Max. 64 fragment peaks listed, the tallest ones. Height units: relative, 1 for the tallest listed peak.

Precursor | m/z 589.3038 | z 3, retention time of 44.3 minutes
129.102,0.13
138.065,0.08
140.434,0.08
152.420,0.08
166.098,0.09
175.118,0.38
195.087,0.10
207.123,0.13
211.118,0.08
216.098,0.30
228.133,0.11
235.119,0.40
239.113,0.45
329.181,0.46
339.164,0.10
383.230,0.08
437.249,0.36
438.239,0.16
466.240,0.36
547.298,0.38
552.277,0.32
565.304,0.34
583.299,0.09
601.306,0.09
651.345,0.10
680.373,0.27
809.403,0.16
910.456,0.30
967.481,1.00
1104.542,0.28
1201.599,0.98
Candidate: HTNLVPHGTEKDVYR
Reliability: 0.99
PTMs: none
Calculated monoisotopic mass: 1764.8907 Da
Bond coverage: 11 of 14
Precursor neutral mass: 1764.890 Da
Residues whose order the peaks leave open: H1-T2, N3-L4, V13-Y14
Fragment matches: 175.118 = y1; 437.249 = y3; 552.277 = y4; 680.373 = y5; 809.403 = y6; 910.456 = y7; 967.481 = y8; 1104.542 = y9; 1201.599 = y10; 601.306 = y10++; 239.113 = b2; 466.240 = b4; 565.304 = b5; 547.298 = b5-H2O; 211.118 = a2; 583.299 = p-H2O+++; 195.087 = int(HG); 207.123 = int(PH-CO); 216.098 = int(TN); 228.133 = int(NL); 235.119 = int(PH); 329.181 = int(TNL)

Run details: Digestion was done with trypsin. Instrument = Q Exactive Plus.